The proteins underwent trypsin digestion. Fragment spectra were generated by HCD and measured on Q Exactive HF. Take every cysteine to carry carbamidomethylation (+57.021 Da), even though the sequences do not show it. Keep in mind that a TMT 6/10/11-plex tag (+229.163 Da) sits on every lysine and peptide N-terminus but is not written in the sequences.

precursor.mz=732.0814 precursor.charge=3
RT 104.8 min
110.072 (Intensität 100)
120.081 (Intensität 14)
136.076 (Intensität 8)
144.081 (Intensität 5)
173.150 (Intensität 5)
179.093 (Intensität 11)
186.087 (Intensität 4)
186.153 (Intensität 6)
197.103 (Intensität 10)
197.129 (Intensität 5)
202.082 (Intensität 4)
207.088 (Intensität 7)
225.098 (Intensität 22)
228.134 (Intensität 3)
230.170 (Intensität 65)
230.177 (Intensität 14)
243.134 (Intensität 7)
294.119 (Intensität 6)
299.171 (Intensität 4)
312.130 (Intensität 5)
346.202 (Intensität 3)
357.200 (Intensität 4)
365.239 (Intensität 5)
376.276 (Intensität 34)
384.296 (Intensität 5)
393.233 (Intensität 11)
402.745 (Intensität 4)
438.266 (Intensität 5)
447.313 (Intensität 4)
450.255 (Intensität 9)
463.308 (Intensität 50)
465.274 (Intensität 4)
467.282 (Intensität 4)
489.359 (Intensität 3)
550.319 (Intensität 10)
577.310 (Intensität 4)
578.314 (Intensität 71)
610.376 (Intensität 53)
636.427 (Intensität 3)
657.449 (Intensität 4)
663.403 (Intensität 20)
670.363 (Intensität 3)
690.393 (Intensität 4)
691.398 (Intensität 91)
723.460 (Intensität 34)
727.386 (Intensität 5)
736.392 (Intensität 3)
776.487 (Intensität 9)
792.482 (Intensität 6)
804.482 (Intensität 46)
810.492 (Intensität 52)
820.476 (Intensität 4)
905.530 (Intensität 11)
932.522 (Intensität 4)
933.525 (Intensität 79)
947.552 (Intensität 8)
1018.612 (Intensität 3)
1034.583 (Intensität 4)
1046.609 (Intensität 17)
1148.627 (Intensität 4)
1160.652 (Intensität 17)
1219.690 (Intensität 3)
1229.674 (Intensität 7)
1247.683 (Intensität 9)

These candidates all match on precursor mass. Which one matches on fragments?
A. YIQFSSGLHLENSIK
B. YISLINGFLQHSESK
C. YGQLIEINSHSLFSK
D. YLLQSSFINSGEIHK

Option C, YGQLIEINSHSLFSK. Matched b and y ions stand at 3 for A, 3 for B, 18 for C and 3 for D.

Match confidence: confident
Labelled peaks:
110.072,immonium H
120.081,immonium F
136.076,immonium Y
186.087,int(GQ)
197.103,int(SH-CO)
202.082,int(NS)
207.088,int(SH-H2O)
225.098,int(SH)
228.134,int(IN)
230.170,cleaved tag
243.134,int(IE)
294.119,int(SHS-H2O)
299.171,int(GQL)
312.130,int(SHS)
365.239,a1
376.276,y1
393.233,b1
450.255,b2
463.308,y2
465.274,y6-H2O++
550.319,a3
578.314,b3
610.376,y3
663.403,a4
691.398,b4
723.460,y4
727.386,b11-H2O++
736.392,b11++
776.487,a5
792.482,y5-H2O
804.482,b5
810.492,y5
905.530,a6
933.525,b6
947.552,y6
1018.612,a7
1034.583,y7
1046.609,b7
1148.627,y8
1160.652,b8
1219.690,a9
1229.674,b9-H2O
1247.683,b9